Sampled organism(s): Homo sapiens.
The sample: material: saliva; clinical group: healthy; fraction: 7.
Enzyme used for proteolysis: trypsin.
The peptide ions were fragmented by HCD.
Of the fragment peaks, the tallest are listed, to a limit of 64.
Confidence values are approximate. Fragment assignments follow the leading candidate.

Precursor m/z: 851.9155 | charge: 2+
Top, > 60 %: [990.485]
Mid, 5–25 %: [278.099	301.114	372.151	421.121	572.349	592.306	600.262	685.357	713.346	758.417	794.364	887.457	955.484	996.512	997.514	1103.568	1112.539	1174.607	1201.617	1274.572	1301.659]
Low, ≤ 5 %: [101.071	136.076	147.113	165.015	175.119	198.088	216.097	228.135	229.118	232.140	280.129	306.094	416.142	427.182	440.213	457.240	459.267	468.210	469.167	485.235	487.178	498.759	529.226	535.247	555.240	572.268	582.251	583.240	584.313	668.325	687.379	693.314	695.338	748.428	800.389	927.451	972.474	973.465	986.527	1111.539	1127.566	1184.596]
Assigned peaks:
175.119  y1
232.140  y2
535.247  y5
693.314  y7
794.364  y8
990.485  y10
1103.568  y11
1174.607  y12
229.118  b2
529.226  b5
600.262  b6
713.346  b7
972.474  y10-H2O
973.465  y10-NH3
582.251  b6-H2O
583.240  b6-NH3
695.338  b7-H2O
572.268  a6
301.114  internal N(+0.98)GQ
372.151  internal N(+0.98)GQA
416.142  internal DN(+0.98)GQ
101.071  immonium Q
Top hit: LDN(+0.98)GQALPVTSASSEGR - 0.95; or LDNGQ(+0.98)ALPVTSASSEGR - 0.05
The peaks do not settle the modification site.
Modified residues: deamidation on N3
Chemical formula: C69H115N21O29
Calculated mass: 1701.8170 Da
Precursor mass error: -0.3 ppm
Intensity explained: 49%
Bond coverage: 9 of 16
From protein: Solute carrier family 13 member 2 (SLC13A2, Q13183)
Position in protein: 191-207
Organism: Homo sapiens
Neutral mass: 1701.816 Da
Order not shown by the fragments: L1-D2, N3-Q5, P8-V9, S11-A12, S13-E15